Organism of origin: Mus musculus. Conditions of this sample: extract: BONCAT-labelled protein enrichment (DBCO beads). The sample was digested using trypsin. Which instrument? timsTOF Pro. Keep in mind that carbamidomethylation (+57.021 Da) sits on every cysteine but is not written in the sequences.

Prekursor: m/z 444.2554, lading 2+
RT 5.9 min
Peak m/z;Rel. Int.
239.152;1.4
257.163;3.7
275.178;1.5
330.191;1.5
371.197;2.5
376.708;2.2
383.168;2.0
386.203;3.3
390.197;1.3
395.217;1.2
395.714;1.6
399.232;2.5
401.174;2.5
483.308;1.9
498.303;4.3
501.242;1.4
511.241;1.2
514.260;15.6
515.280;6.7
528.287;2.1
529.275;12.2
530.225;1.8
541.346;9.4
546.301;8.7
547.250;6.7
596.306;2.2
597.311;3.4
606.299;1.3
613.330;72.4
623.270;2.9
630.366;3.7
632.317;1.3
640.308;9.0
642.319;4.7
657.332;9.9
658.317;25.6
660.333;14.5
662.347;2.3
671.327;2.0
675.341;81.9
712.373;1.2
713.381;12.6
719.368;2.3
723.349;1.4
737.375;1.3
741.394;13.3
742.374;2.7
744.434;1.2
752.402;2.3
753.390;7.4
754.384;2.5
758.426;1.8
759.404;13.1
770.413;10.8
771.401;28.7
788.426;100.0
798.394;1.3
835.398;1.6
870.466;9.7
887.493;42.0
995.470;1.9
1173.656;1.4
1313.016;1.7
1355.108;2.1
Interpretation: VLERDQK 0.90
Modified residues: none
Monoisotopic mass: 886.4872 Da
Precursor mass error: +10.1 ppm
Explained intensity: 74%
Bonds covered: 6 of 6
Peaks accounted for:
788.426,y6
675.341,y5
613.330,b5
887.493,p
771.401,y6-NH3
658.317,y5-NH3
514.260,LERD internal
741.394,b6
529.275,y4-NH3
770.413,y6-H2O
657.332,y5-H2O
546.301,y4
498.303,b4
257.163,y2-H2O
386.203,y6-NH3²⁺
399.232,LER internal
371.197,b6²⁺
596.306,b5-NH3
528.287,y4-H2O
390.197,y3